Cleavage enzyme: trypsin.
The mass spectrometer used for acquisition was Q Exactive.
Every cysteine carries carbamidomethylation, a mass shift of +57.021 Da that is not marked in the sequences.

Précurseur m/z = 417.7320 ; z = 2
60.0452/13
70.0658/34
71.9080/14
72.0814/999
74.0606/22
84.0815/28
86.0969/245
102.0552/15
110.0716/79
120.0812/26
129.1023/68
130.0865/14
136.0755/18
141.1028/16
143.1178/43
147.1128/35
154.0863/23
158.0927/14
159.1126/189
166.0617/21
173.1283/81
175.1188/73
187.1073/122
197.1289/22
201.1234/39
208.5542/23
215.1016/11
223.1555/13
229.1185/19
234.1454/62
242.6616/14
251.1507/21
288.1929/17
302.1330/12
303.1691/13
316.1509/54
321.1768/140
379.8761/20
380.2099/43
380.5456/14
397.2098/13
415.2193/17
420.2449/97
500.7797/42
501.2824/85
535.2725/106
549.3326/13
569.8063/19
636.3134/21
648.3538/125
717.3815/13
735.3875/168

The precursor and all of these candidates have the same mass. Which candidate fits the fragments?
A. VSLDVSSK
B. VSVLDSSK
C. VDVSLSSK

VSLDVSSK, candidate A. b and y ions matched to peaks: 9 for A, 6 for B and 5 for C.

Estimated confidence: very strong
Identified fragments: 60.05 is imm. S, 72.08 is imm. V, 84.08 is imm. K-17, 86.10 is imm. L/I, 129.10 is y1-18, 130.09 is y1-17, 147.11 is y1, 159.11 is a2, 173.13 is internal SL-28, 187.11 is b2, 201.12 is internal SL, 215.10 is internal DV, 229.12 is internal LD, 234.15 is y2, 302.13 is internal DVS, 303.17 is y3-18, 316.15 is internal SLD, 321.18 is y3, 397.21 is b4-18, 415.22 is b4, 420.24 is y4, 535.27 is y5, 648.35 is y6, 717.38 is y7-18, 735.39 is y7